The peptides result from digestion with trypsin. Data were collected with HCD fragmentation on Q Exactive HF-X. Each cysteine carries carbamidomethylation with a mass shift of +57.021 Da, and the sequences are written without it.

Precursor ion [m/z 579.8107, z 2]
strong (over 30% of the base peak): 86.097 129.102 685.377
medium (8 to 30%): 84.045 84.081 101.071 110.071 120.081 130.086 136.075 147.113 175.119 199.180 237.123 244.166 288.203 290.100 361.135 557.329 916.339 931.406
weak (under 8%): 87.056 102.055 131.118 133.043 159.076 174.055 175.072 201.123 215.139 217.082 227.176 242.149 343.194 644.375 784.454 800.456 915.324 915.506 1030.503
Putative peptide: KDDGVQLDLR
Reliability: very high, 99%
PTMs: none
Chemical formula: C48H83N15O18
Calculated monoisotopic mass: 1157.6041 Da
Order taken from the database: G4-V5, Q6-D8
Interpreted peaks:
m/z 84.045: imm. Q-NH3
m/z 84.081: imm. K-NH3
m/z 86.097: imm. L/I
m/z 101.071: imm. Q
m/z 175.119: y1
m/z 288.203: y2
m/z 644.375: y5
m/z 800.456: y7
m/z 915.506: y8
m/z 1030.503: y9